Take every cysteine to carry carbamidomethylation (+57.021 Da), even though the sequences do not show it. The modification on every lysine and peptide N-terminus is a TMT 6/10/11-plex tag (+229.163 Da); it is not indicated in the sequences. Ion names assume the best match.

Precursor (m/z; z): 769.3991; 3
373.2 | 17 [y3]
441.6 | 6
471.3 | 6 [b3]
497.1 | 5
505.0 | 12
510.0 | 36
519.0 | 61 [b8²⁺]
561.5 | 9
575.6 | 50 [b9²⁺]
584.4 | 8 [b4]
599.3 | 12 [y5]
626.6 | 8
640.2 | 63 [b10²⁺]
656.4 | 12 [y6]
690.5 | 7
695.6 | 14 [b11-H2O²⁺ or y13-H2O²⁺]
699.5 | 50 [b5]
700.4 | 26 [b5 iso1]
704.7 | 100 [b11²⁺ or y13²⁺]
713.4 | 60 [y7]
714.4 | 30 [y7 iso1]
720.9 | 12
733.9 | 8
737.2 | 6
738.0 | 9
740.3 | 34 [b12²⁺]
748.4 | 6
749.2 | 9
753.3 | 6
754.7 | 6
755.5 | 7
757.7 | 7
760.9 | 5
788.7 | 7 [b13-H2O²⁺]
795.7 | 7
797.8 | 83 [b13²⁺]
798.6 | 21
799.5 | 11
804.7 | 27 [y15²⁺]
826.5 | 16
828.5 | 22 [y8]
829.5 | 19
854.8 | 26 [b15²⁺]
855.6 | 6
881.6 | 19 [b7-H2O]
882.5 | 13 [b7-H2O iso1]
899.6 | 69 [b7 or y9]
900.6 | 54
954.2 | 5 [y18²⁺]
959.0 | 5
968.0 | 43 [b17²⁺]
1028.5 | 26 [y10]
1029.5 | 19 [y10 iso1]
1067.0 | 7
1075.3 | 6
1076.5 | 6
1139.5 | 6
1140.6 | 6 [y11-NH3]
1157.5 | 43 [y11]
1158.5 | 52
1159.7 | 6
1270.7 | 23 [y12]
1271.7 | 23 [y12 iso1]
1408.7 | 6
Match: VAAIDVTHLEEADGGPEPTR - 99%
Modified residues: only the fixed ones
Formula: C96[13C]4H161N26[15N]O35
Calculated monoisotopic mass: 2305.1753 Da
Error: +0.1 ppm
Species: Homo sapiens
Neutral mass: 2305.175 Da
Order taken from the database: V1-A2, V6-H8, E11-A12, P16-E17, P18-R20

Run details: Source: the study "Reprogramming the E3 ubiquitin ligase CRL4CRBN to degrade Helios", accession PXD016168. The sample is from Homo sapiens. Proteins were cut into peptides with trypsin. The spectra come from Orbitrap Fusion Lumos, and fragmentation was by CID. Expect fragment mass errors of up to 0.5 m/z.